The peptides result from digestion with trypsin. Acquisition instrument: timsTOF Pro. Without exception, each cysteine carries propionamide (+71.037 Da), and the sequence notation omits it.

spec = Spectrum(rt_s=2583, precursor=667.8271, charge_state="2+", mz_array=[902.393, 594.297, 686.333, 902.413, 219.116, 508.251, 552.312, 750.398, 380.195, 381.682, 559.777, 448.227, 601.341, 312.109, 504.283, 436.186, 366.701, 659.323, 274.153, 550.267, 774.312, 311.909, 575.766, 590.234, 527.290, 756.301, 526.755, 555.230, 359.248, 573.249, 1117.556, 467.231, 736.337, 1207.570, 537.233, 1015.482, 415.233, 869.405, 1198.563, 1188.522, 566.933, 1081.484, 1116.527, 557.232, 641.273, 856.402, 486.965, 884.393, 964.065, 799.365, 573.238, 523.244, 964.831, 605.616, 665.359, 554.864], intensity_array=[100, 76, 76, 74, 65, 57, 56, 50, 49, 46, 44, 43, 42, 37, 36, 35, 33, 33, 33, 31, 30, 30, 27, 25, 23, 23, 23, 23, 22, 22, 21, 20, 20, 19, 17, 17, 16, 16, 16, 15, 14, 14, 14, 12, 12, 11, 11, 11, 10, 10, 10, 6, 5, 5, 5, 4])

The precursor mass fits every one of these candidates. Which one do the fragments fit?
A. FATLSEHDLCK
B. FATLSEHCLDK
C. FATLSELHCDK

C - FATLSELHCDK. Matched b and y ions by option: 8 for A, 8 for B and 10 for C.

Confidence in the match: 99%
Marked peaks:
- y3 +CDK, 436.186
- y4 +H, 573.249
- y5 +L, 686.333
- y7 +SE, 902.413
- y8 +L, 1015.482
- y8^2, 508.251
- y9 +T, 1116.527
- y10^2 +A, 594.297
- b2 +FA, 219.116
- b10, 1188.522
- y4-18, 555.230
- y7-18, 884.393
- y9-17^2, 550.267
- b4-18, 415.233
- parent-17^2, 659.323
- int ELH, 380.195
- int SELH, 467.231